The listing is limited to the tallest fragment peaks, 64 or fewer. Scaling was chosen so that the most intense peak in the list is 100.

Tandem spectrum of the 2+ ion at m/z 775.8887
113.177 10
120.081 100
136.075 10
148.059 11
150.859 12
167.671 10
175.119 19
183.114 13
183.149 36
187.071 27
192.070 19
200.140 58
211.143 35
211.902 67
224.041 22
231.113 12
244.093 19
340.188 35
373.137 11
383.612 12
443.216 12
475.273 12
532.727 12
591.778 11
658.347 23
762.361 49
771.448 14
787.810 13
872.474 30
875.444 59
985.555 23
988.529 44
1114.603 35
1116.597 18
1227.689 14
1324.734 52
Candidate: GEFTQLLSEELER
Confidence in the match: near certain, 99%
Other possibilities: -
Modifications: none | Theoretical neutral mass: 1549.7624 Da | Error: +0.3 ppm | Explained intensity: 33% | Protein match: Uncharacterized protein YpiF (ypiF, P54391) | Protein positions: 41-53 | Species: Bacillus subtilis | Measured neutral mass: 1549.763 Da | Stretches of unproven order: G1-E2, F3-T4, S8-E12
Peaks accounted for:
175.119 → y1
762.361 → y6
875.444 → y7
988.529 → y8
1116.597 → y9
187.071 → b2
120.081 → immonium F

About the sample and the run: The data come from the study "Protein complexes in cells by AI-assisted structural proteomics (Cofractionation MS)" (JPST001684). Origin (species): Bacillus subtilis subsp. subtilis str. 168. The sample: strain: 168. Protease for the digest: trypsin. Spectrometer: Q Exactive.